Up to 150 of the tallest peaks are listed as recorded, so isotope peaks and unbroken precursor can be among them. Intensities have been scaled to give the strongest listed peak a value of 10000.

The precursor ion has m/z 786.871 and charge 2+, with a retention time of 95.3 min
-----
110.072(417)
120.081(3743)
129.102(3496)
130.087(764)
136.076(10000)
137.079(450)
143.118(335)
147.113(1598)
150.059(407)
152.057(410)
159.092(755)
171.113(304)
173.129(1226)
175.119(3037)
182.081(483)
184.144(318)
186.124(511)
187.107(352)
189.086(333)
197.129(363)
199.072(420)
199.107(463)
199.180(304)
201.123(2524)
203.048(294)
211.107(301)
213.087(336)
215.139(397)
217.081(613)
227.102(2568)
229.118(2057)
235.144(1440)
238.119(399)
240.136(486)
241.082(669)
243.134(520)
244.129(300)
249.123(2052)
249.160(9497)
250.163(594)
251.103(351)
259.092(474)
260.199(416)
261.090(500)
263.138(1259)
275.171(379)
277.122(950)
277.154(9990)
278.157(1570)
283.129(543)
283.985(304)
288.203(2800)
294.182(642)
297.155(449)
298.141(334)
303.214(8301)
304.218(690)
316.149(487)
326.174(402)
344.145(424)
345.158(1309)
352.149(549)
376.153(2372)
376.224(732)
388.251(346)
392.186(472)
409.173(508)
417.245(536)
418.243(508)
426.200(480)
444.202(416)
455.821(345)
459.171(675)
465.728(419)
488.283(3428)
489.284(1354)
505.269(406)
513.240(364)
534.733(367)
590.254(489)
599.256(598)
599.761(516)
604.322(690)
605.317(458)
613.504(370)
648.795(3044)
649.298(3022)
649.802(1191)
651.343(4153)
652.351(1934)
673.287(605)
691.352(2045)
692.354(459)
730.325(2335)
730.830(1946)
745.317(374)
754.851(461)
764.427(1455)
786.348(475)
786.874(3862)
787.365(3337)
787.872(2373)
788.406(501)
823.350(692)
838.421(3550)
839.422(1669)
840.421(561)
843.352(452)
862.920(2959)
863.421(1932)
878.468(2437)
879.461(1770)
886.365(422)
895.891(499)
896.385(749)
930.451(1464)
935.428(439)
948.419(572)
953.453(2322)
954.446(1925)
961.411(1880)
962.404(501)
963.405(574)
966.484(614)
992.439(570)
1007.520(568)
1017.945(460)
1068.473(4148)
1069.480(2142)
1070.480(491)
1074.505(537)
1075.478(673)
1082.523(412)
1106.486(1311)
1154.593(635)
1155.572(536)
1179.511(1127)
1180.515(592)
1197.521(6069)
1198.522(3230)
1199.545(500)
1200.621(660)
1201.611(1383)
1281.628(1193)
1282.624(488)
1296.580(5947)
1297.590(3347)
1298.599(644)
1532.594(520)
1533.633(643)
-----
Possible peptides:
1) IYVEN[Deamidated]DFSWDKR [confident]
Formula: C72H101N17O23
Monoisotopic mass: 1571.7256 Da
Share of listed intensity explained: 56%
Bonds covered: 11 of 11
Taxon: Homo sapiens
Precursor neutral mass: 1571.727 Da
Order not shown by the fragments: none
Assignments: 175.119 = y1 +R; 303.214 = y2 +K; 418.243 = y3 +D; 604.322 = y4 +W; 691.352 = y5 +S; 838.421 = y6 +F; 953.453 = y7 +D; 1068.473 = y8 +N[Deamidated]; 534.733 = y8^2; 1197.521 = y9 +E; 599.256 = y9^2; 1296.580 = y10 +V; 648.795 = y10^2; 730.325 = y11^2 +Y; 277.154 = b2 +IY; 376.224 = b3 +V; 505.269 = b4 +E; 935.428 = y7-H2O; 1179.511 = y9-H2O; 590.254 = y9-H2O^2; 249.160 = a2; 786.874 = parent^2; 201.123 = internal VE-CO; 211.107 = internal VE-H2O; 229.118 = internal VE; 235.144 = internal YV-CO; 244.129 = internal DK; 263.138 = internal YV; 344.145 = internal VEN[Deamidated]; 459.171 = internal VEN[Deamidated]D; 120.081 = F immonium; 136.076 = Y immonium; 159.092 = W immonium; 137.079 = Y immonium+i; 250.163 = a2+i; 278.157 = b2+i; 304.218 = y2+i; 599.761 = y9^2+i; 649.298 = y10^2+i; 649.802 = y10^2+2i; 692.354 = y5+i; 730.830 = y11^2+i; 839.422 = y6+i; 840.421 = y6+2i; 1069.480 = y8+i; 1070.480 = y8+2i; 1180.515 = y9-H2O+i; 1198.522 = y9+i; 1297.590 = y10+i; 1298.599 = y10+2i

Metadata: The sample is from Homo sapiens. Conditions of this sample: material: peripheral blood mononuclear cell nuclear extract; treatment: none (nuclear proteome); extract: nuclear extract, FASP digest; method: label-free, SAX fractionation; fraction: SAX pH 3. Peptides were generated by digestion with trypsin. Fragmentation: HCD.